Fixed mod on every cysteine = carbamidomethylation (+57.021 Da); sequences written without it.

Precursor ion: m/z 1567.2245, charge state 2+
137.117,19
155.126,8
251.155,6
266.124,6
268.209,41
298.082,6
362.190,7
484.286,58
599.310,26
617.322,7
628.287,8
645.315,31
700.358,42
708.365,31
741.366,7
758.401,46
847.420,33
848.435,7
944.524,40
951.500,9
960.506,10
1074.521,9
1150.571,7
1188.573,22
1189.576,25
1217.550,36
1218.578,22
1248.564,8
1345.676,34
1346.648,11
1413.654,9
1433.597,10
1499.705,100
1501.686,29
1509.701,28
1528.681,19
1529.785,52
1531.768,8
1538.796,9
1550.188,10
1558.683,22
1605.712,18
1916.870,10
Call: NK(+8.01)EQHLSENEPVDTNSDNNLFTDTDLK(+8.01), very likely
Formula: C117[13C]12H201N33[15N]4O53; Mass error: -3.5 ppm; Share of listed intensity explained: 59%; Backbone bonds with an ion: 14 of 26; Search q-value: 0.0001; Precursor neutral mass: 3132.434 Da; Order not shown by the fragments: N1-K2, E3-H5, S7-E10, P11-V12, T14-D17, T24-D25
Peak annotations: y1-H2O (137.117) | y1 (155.126) | b2 (251.155) | int(QH) (266.124) | y2 (268.209) | b3-H2O (362.190) | y4 (484.286) | y5 (599.310) | a5 (617.322) | b5-NH3 (628.287) | b5 (645.315) | y6 (700.358) | b6-NH3 (741.366) | b6 (758.401) | y7 (847.420) | y8 (960.506) | y10 (1188.573) | y10 M+1 (1189.576) | b10 (1217.550) | b12 (1413.654) | b25++ (1433.597) | y26-NH3++ (1501.686) | b13 (1528.681) | prec-NH3++ (1558.683) | y14 (1605.712) | y17 (1916.870)

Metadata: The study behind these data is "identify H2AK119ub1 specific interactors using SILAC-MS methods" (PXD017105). This one is from Homo sapiens. Sample conditions: strain: HEK293T; material: nuclear extract pull-down; extract: mononucleosome pull-down, in-gel digest; bait: H2AK119ub1 mononucleosome and unmodified H2A mononucleosome mixed. Peptides were generated by digestion with trypsin. Instrument: Q Exactive, HCD.